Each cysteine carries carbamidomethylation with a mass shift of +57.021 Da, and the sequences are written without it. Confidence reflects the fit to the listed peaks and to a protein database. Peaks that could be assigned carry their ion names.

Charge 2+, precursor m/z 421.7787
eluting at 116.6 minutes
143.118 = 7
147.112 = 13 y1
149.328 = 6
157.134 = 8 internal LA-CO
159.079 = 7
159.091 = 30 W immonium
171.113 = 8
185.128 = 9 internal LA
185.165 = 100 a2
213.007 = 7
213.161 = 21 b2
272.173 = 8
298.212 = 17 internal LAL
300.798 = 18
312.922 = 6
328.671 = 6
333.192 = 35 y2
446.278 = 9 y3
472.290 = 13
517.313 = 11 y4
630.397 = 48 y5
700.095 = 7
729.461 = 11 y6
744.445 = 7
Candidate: LVLALWK
Probability: 99%
PTMs: none
Elemental formula: C43H71N9O8
Theoretical neutral mass: 841.5426 Da
Bonds covered: 6 of 6
Measured neutral mass: 841.543 Da
Stretches of unproven order: none

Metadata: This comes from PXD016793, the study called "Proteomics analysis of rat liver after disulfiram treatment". Derived from Rattus norvegicus. Sample details: strain: Sprague-Dawley; material: liver; treatment: none (standard diet alone); dose: 0 mg/kg body weight; medium: standard diet; time: 12 weeks. The proteins had been digested by trypsin. The mass spectrometer used was Q Exactive, with HCD as the fragmentation method.